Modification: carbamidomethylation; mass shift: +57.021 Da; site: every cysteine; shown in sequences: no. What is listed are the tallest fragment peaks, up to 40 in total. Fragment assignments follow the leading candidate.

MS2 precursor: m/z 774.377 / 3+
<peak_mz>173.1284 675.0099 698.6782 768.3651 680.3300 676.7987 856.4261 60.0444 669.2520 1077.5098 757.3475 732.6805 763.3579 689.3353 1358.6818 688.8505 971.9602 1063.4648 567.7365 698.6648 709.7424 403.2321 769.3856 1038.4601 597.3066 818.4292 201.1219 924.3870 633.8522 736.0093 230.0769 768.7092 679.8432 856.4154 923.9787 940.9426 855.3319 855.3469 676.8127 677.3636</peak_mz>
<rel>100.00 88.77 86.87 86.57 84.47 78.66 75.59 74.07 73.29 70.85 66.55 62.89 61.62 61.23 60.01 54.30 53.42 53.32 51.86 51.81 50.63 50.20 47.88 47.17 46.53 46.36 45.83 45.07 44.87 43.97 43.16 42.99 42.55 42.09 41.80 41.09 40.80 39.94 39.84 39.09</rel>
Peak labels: immonium S (60.0444), b2 (230.0769), y5 (597.3066), y12++ (633.8522), y13++ (677.3636), precursor-H2O+++ (768.3651), precursor-NH3+++ (768.7092), y7 (769.3856), b7 (855.3319), y8 (856.4261)
Plausible peptides:
* NDNDNIFLSPLSISTAFAMTK with a sodium ion in place of a proton (+21.982 Da); the site is not settled | 0.40
* something else | 0.60
Observed mass: 2320.109 Da

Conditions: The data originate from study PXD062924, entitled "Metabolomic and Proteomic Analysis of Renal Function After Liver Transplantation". Source species: Homo sapiens. Serum from liver transplant recipients with normal or impaired kidney function after transplantation, plus one patient whose kidney function recovered, was profiled by untargeted metabolomics and proteomics at 2 and 5 weeks post-transplant. The runs deposited here are repeated iterative MS/MS acquisitions of a pooled, albumin and immunoglobulin depleted serum digest used for peptide identification. Conditions of this sample: run type: pooled QC; method: iterative MS/MS, 8 µl injection, HSA/immunoglobulin depleted. Proteins were digested with trypsin. Precursors were fragmented using CID.